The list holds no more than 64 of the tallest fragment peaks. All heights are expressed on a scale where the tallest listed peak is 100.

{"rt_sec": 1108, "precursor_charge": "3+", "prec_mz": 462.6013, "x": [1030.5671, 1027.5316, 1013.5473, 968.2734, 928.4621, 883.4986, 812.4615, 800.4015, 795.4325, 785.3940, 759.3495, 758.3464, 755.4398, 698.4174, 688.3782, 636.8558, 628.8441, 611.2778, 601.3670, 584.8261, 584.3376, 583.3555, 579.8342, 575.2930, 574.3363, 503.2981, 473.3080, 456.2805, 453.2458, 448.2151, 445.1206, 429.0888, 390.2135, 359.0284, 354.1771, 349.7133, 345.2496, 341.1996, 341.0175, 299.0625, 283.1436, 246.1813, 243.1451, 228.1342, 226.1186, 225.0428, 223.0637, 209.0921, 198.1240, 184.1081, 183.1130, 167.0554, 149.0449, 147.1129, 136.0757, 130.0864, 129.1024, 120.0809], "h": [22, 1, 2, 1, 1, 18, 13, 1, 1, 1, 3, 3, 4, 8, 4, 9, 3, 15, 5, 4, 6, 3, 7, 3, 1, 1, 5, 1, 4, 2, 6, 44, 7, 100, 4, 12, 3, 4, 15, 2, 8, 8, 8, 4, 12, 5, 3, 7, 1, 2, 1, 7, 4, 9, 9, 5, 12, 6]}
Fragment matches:
147.1129 y1
246.1813 y2
345.2496 y3
473.3080 y4
601.3670 y5
698.4174 y6
349.7133 y6++
755.4398 y7
812.4615 y8
883.4986 y9
1030.5671 y10
579.8342 y11++
636.8558 y12++
228.1342 b2
503.2981 b4
574.3363 b5
688.3782 b7
129.1024 y1-H2O
130.0864 y1-NH3
456.2805 y4-NH3
584.3376 y5-NH3
341.1996 y6-NH3++
795.4325 y8-NH3
1013.5473 y10-NH3
243.1451 b4-H2O++
354.1771 internal-PQQ
390.2135 internal-NKF
453.2458 internal-PQQV
120.0809 imm. F
ID: INKFAGGPQQVVK
Chance of being right: 99%
Modifications: none
Molecular formula: C63H104N18O17
Monoisotopic mass: 1384.7827 Da
Precursor mass error: -0.4 ppm
Explained intensity: 42%
Cleavages seen: 12 of 12
Precursor neutral mass: 1384.782 Da
Order not shown by the fragments: none

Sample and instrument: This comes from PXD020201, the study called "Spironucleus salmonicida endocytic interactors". The specimen is from Spironucleus salmonicida. Sample conditions: extract: native anti-HA co-immunoprecipitation eluate. The protein sample was treated with trypsin for digestion. Data acquired on Orbitrap Fusion Lumos.